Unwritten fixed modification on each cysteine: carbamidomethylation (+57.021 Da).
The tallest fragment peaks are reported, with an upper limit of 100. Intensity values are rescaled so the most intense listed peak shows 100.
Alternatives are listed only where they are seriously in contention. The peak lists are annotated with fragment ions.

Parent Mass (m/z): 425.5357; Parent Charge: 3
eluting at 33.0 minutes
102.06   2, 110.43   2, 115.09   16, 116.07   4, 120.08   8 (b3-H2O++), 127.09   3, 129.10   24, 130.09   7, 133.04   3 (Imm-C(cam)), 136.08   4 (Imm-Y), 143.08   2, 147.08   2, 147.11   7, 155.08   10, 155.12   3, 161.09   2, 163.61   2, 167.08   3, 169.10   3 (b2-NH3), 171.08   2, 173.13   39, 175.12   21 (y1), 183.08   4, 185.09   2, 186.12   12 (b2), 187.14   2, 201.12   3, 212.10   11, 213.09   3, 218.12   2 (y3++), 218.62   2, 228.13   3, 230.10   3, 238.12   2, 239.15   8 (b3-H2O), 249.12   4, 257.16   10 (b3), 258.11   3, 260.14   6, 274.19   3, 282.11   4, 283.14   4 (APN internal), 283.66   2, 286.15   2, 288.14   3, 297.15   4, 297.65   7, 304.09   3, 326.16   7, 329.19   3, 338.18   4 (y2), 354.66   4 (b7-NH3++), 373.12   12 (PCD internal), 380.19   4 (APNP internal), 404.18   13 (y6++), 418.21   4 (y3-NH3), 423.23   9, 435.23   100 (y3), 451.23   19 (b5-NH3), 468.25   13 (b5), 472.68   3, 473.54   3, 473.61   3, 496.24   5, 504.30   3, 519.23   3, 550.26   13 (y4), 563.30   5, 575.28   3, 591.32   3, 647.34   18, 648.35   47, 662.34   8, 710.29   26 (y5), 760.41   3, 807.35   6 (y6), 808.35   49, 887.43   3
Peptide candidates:
#1 GKAPNPCDPYR	very high
Modified residues: only the fixed ones
Calculated mass: 1273.5874 Da
Intensity explained: 43%
Bond coverage: 8 of 10
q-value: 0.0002
Source protein: GH11706p (Dmel\CG14355, Q9VFM5)
Precursor neutral mass: 1273.585 Da
Residues whose order the peaks leave open: G1-K2, P4-N5

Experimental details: Material from Drosophila melanogaster was analysed. The proteins were cleaved with trypsin. The instrument used was Q Exactive.